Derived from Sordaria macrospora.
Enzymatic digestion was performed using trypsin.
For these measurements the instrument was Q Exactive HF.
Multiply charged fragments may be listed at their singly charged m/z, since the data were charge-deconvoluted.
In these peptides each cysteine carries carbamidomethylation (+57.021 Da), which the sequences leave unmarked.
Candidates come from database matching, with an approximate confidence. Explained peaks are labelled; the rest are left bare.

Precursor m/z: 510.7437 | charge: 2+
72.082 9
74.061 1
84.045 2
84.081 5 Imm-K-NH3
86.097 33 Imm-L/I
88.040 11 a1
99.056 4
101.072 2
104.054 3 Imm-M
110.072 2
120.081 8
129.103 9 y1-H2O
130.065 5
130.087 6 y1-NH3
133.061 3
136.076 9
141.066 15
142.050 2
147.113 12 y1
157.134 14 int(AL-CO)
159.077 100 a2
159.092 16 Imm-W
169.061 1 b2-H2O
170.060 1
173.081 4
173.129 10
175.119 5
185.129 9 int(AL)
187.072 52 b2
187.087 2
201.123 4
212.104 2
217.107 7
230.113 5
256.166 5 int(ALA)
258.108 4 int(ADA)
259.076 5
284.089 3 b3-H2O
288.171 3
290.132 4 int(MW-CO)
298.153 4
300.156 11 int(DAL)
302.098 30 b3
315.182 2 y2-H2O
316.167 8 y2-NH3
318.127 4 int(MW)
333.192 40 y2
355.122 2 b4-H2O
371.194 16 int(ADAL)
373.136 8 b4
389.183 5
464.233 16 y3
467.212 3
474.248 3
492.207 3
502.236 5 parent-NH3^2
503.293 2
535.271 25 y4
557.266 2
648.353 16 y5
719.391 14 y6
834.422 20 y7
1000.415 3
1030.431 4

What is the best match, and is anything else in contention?
DADALAMWK
Probability: 99%

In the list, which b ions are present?
b2, b3 and b4.

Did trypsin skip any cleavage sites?
Zero.